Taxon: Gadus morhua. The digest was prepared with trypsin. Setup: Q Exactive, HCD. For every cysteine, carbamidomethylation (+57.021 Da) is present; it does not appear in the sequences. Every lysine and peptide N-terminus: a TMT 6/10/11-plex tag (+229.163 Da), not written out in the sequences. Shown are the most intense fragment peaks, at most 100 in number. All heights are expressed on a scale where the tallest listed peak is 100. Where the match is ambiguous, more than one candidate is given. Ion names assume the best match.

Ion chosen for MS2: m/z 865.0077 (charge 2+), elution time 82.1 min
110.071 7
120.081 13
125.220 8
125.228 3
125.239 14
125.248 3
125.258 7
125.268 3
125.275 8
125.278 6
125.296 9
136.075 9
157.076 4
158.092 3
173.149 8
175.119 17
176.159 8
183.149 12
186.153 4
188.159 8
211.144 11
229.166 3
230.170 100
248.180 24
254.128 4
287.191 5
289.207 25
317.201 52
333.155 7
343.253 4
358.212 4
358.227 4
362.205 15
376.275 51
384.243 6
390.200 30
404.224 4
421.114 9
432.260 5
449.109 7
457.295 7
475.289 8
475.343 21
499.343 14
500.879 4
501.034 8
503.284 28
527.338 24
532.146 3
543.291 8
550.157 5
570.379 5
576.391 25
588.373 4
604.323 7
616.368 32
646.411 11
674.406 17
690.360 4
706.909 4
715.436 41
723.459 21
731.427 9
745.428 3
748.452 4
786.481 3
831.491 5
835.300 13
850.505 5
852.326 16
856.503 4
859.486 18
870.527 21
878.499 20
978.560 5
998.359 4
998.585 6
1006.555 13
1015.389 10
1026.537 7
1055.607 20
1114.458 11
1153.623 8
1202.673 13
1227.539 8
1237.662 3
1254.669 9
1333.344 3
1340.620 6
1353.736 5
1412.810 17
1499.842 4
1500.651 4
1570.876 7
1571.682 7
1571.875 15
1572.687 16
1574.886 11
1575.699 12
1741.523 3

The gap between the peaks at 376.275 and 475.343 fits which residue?
A difference of 99.068 is observed; it matches valine (V), residue mass 99.068.

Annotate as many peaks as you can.
376.275 [y1], 475.343 [y2], 576.391 [y3], 723.459 [y4], 870.527 [y5], 998.585 [y6], 1055.607 [y7], 1202.673 [y8], 1412.810 [y10], 706.909 [y10++], 317.201 [b1], 527.338 [b3], 674.406 [b4], 731.427 [b5], 859.486 [b6], 1006.555 [b7], 1153.623 [b8], 1254.669 [b9], 1353.736 [b10], 289.207 [a1], 499.343 [a3], 646.411 [a4], 831.491 [a6], 978.560 [a7], 333.155 [FGQ internal], 358.212 [PLF internal], 543.291 [PLFGQ internal], 690.360 [PLFGQF internal], 120.081 [imm. F], 230.170 [tag ion]

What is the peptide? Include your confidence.
SPLFGQFFTVK (prob. 99%)

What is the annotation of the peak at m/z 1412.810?
The m/z 1412.810 peak is y10, meaning the last 10 residues (PLFGQFFTVK), charge 1+.

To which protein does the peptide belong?
MOSC domain-containing protein (A0A8C4ZTN1), residues 361 to 371; number of other genes with the same peptide: 1.